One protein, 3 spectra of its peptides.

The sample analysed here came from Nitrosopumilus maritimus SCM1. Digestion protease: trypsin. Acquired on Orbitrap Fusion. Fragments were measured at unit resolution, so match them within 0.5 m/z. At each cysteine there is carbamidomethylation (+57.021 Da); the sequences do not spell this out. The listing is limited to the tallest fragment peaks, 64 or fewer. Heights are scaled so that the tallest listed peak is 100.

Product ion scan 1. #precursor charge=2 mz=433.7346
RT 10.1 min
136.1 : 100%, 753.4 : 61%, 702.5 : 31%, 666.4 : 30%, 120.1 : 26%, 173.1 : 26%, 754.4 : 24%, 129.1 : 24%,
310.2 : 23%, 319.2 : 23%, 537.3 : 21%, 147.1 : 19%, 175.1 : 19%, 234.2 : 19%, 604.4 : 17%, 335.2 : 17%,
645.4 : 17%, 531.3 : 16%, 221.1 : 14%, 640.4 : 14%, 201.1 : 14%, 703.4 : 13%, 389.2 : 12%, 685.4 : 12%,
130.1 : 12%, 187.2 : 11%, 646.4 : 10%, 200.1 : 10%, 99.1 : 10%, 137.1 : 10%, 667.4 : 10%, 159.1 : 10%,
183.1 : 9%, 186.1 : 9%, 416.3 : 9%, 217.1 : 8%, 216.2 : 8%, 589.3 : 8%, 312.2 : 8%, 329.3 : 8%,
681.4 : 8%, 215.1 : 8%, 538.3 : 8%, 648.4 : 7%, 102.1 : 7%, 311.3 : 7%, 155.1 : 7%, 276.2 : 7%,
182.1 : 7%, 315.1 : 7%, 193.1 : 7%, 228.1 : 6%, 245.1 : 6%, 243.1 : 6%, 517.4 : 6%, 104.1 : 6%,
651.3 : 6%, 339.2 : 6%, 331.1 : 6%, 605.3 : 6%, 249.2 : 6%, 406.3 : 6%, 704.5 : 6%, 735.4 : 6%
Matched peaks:
m/z 147.1: y1+
m/z 310.2: y2+
m/z 537.3: y5+
m/z 666.4: y6+
m/z 753.4: y7+
m/z 201.1: b2+
m/z 129.1: y1-H2O+
m/z 406.3: y3-NH3+
m/z 648.4: y6-H2O+
m/z 735.4: y7-H2O+
m/z 183.1: b2-H2O+
m/z 312.2: b3-H2O+
m/z 173.1: a2+
m/z 136.1: Imm-Y
m/z 538.3: y5+ isotope
m/z 667.4: y6+ isotope
m/z 754.4: y7+ isotope
Match: LSEGGLYK (confidence 0.99)

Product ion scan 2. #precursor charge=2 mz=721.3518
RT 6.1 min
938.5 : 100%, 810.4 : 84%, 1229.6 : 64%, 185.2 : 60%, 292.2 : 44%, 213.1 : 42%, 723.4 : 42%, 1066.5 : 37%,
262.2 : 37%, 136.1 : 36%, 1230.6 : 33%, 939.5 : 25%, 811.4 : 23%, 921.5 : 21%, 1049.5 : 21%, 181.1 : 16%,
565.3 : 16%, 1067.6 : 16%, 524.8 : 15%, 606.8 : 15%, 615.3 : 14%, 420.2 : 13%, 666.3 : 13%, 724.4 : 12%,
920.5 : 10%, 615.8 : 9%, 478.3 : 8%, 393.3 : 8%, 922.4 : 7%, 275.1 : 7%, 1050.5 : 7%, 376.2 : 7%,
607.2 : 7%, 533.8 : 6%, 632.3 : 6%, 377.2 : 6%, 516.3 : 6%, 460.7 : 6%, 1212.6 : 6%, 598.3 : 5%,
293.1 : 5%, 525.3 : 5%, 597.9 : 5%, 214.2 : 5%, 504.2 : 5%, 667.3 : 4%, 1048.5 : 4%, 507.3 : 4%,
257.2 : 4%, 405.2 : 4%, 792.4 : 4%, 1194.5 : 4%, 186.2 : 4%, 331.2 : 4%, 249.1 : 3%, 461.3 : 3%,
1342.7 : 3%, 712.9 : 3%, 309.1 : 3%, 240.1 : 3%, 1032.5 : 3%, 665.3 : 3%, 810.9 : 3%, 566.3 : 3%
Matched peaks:
m/z 262.2: y2+
m/z 377.2: y3+
m/z 478.3: y4+
m/z 565.3: y5+
m/z 666.3: y6+
m/z 723.4: y7+
m/z 810.4: y8+
m/z 938.5: y9+
m/z 1066.5: y10+
m/z 533.8: y10++
m/z 1229.6: y11+
m/z 615.8: y11++
m/z 1342.7: y12+
m/z 213.1: b2+
m/z 376.2: b3+
m/z 504.2: b4+
m/z 632.3: b5+
m/z 792.4: y8-H2O+
m/z 920.5: y9-H2O+
m/z 921.5: y9-NH3+
m/z 460.7: y9-H2O++
m/z 1049.5: y10-NH3+
m/z 524.8: y10-H2O++
m/z 1212.6: y11-NH3+
m/z 615.3: b5-NH3+
m/z 185.2: a2+
m/z 136.1: Imm-Y
m/z 566.3: y5+ isotope
m/z 667.3: y6+ isotope
m/z 724.4: y7+ isotope
m/z 922.4: y9-NH3+ isotope
m/z 939.5: y9+ isotope
m/z 1050.5: y10-NH3+ isotope
m/z 1067.6: y10+ isotope
m/z 1230.6: y11+ isotope
Match: VIYQQSGTSTDSR (confidence 0.99)

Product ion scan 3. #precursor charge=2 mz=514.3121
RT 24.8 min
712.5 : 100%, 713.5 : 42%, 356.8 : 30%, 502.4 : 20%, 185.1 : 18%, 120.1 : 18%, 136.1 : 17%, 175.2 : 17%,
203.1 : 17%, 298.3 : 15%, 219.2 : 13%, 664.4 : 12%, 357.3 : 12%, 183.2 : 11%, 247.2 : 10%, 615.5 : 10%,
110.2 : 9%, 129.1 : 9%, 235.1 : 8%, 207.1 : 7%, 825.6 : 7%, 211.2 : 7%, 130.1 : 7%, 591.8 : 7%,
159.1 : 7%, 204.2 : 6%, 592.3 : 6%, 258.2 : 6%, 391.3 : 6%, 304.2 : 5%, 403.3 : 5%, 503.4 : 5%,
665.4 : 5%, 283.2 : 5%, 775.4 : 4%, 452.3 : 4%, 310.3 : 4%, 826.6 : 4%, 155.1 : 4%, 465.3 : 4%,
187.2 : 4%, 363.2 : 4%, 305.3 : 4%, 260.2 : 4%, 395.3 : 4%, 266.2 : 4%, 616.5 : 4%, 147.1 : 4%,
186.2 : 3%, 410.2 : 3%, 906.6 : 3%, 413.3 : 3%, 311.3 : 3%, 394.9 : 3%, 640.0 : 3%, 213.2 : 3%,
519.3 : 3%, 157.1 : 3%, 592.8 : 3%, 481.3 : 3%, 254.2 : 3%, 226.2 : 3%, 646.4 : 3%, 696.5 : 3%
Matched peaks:
m/z 403.3: y3+
m/z 502.4: y4+
m/z 615.5: y5+
m/z 712.5: y6+
m/z 356.8: y6++
m/z 203.1: b2+
m/z 413.3: b4+
m/z 157.1: y1-H2O+
m/z 185.1: b2-H2O+
m/z 298.3: b3-H2O+
m/z 395.3: b4-H2O+
m/z 175.2: y1+ or a2+
m/z 503.4: y4+ isotope
m/z 616.5: y5+ isotope
m/z 713.5: y6+ isotope
Match: TTIPIVIDR (confidence 0.99)

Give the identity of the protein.
Secreted periplasmic Zn-dependent protease (Nmar_1647, A9A1M8).

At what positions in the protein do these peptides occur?
LSEGGLYK (157-164), VIYQQSGTSTDSR (384-396), TTIPIVIDR (429-437).

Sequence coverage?
30 of 531 residues (6%).